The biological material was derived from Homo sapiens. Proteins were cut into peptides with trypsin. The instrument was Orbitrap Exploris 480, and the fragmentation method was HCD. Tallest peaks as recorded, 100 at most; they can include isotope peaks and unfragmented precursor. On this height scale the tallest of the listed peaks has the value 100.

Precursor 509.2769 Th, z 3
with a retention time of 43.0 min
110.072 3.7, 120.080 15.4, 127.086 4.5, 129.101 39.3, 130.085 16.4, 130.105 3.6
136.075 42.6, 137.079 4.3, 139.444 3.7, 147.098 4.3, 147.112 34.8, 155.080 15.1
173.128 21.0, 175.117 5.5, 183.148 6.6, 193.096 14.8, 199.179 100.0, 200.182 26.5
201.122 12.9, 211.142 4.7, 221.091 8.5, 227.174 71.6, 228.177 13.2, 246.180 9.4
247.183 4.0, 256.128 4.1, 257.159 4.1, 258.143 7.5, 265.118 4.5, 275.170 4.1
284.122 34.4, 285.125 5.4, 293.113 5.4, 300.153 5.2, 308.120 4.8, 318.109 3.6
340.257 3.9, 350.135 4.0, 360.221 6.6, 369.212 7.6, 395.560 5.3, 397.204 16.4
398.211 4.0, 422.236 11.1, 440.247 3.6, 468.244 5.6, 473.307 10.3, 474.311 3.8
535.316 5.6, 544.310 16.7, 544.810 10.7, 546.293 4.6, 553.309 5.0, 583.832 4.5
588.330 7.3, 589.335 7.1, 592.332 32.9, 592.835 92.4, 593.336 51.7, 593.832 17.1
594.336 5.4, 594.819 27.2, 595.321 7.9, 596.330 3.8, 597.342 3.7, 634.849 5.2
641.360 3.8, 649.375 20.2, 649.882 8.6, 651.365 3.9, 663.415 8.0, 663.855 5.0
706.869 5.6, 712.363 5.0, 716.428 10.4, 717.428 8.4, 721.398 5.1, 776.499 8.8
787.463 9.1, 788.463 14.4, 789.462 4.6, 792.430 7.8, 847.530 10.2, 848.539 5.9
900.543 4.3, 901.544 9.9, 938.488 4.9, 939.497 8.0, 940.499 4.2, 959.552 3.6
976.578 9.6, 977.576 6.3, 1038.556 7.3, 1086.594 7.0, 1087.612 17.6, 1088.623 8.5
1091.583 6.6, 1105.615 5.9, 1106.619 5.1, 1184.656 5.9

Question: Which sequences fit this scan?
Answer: LSGYEEALKIFQK
P(correct): 99%

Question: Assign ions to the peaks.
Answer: 120.080 = immonium F, 129.101 = y1-18, 130.085 = y1-17, 130.105 = y1-18 M+1, 136.075 = immonium Y, 137.079 = immonium Y M+1, 147.112 = y1, 173.128 = a2, 201.122 = b2, 257.159 = y2-18, 258.143 = b3, 275.170 = y2, 308.120 = int SGY, 350.135 = int GYE, 422.236 = y3, 535.316 = y4, 544.310 = y9-18(2+), 544.810 = y9-18(2+) M+1, 553.309 = y9(2+), 634.849 = y10(2+), 663.415 = y5, 706.869 = y12(2+), 776.499 = y6, 847.530 = y7, 848.539 = y7 M+1, 959.552 = y8-17, 976.578 = y8, 977.576 = y8 M+1, 1087.612 = y9-18, 1088.623 = y9-18 M+1, 1105.615 = y9, 1106.619 = y9 M+1

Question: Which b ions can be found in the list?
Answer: b2 and b3.